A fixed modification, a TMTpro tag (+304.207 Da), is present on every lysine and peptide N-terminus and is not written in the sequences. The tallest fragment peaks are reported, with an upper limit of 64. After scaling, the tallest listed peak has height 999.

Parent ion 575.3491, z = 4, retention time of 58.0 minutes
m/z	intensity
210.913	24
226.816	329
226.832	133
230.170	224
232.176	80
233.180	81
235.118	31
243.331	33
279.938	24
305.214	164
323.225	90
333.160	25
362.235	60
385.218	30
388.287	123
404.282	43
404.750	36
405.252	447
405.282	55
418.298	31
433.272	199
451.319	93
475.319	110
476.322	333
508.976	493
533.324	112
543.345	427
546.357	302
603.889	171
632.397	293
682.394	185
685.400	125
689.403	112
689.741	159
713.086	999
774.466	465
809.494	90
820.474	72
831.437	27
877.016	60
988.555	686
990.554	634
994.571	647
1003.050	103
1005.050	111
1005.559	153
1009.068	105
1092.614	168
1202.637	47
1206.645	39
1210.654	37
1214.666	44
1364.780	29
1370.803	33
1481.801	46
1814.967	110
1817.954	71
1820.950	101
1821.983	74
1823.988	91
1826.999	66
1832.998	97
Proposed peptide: GALLDKGPEAMKR (confidence 99%)
Molecular formula: C83[13C]21H179N21[15N]6O27S
Calculated monoisotopic mass: 2297.3711 Da
Explained intensity: 29%
Backbone bonds with an ion: 8 of 12
Protein match: diguanylate cyclase (Bd0742, Q6MPU8)
Taxon: Bdellovibrio bacteriovorus
Measured neutral mass: 2297.367 Da
Ions assigned:
ion	m/z
intact tag	305.214
b1	362.235
y4^2+	405.252
b2	433.272
y8^3+	508.976
b3	546.357
b6^2+	603.889
b7^2+	632.397
b5	774.466
y4	809.494
y9^2+	820.474
y10^2+	877.016
y7	1092.614

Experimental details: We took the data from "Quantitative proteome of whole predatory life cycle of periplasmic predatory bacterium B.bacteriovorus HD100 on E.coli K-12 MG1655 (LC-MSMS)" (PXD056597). The sample was prepared from Bdellovibrio bacteriovorus HD100. The sample: strain: HD100 and K-12 MG1655; material: cell pellet; genotype: wild type; medium: Ca/HEPES buffer. Enzyme used for proteolysis: trypsin. Note that the instrument was Orbitrap Fusion Lumos.